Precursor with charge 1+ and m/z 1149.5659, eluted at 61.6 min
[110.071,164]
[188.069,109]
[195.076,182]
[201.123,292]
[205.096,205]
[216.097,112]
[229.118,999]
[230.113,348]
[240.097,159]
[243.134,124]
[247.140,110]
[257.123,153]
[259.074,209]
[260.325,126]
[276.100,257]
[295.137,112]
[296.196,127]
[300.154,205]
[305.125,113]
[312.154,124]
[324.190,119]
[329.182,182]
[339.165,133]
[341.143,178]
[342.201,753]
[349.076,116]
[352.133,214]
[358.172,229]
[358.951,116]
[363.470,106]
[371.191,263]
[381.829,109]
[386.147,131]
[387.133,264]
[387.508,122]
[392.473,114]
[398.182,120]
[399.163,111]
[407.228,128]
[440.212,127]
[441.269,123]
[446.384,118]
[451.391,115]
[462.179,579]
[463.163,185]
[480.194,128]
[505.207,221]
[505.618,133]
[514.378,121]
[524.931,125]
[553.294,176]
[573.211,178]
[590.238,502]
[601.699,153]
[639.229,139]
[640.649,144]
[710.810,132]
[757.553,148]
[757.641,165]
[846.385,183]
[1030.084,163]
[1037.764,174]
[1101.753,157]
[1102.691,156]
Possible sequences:
1) VELVTQQM(+15.99)W 0.99
Theoretical neutral mass: 1148.5536 Da
Error: +4.4 ppm
Cleavages seen: 6 of 8
Protein match: DNA topoisomerase 2-alpha (TOP2A, P11388)
Position in protein: 54-62
Neutral mass: 1148.559 Da
Order not shown by the fragments: V1-E2, T5-Q6
Annotation: 201.123 is a(2), 205.096 is y(1), 229.118 is b(2), 329.182 is internal VTQ, 342.201 is b(3), 352.133 is y(2), 358.172 is internal TQQ, 441.269 is b(4), 462.179 is y(3)-H2O, 480.194 is y(3), 505.207 is internal TQQM(+15.99), 590.238 is y(4)-H2O

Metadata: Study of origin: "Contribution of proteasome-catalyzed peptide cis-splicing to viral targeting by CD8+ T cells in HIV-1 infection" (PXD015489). The material is from Homo sapiens. Experimental condition: strain: C8166; material: T cell line cells; treatment: HIV-1 IIIB infection; extract: HLA class I-bound peptides (W6/32 immunoprecipitation). Was there a digestion step? No, the peptides were measured without protease treatment. Instrument | Orbitrap Fusion Lumos.